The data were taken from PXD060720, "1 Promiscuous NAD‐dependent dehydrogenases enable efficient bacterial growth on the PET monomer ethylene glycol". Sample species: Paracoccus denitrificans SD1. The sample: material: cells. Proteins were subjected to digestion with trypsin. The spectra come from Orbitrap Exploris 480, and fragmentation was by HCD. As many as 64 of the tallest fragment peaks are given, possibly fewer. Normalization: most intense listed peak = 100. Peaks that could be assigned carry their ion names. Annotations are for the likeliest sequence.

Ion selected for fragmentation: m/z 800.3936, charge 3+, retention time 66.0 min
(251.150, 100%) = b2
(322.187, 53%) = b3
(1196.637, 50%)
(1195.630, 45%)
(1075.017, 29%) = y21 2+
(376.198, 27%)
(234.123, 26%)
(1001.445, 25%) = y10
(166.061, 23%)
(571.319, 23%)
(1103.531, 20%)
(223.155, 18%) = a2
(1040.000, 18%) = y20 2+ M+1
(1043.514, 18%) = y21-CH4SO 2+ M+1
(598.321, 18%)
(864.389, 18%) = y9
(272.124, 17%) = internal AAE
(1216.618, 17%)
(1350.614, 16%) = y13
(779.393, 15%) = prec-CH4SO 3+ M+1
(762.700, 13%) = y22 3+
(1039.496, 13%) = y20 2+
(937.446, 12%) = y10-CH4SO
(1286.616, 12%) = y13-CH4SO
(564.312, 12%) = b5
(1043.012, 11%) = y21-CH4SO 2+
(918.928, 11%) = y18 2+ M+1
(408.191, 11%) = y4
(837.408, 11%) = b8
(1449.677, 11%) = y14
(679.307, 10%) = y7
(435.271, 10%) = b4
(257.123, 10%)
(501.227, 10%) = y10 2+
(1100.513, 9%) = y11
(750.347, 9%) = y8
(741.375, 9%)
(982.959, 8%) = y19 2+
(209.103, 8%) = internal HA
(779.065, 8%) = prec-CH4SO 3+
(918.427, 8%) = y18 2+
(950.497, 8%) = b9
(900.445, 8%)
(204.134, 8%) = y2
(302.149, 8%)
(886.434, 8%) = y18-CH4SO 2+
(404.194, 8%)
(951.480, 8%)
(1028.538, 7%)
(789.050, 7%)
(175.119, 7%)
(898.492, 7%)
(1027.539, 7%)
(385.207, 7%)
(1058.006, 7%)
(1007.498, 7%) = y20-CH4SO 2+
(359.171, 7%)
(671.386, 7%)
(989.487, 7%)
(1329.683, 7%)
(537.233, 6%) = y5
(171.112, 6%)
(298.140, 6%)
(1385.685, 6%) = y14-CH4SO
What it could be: {"LHALEGDTIVSYVHNAAAEGM(+15.99)GK": "99%"}
Mods: oxidation on M21
Elemental formula: C103H163N29O35S
Precursor error: +0.1 ppm
Matched intensity: 59%
Backbone bonds with an ion: 16 of 22
Source protein: Elongation factor Ts (tsf, A1B8E8)
Protein positions: 139-161
Neutral mass: 2398.159 Da
Order not shown by the fragments: G6-T8, S11-Y12, G20-M21, G22-K23
Probable second peptide in the scan: AGAGFPAEEVVPAIDR, charge 2, m/z 799.91; its peaks: y1 175.119, b4 257.123, b5 404.194, y5 571.319, y9 1027.539, y11 1195.630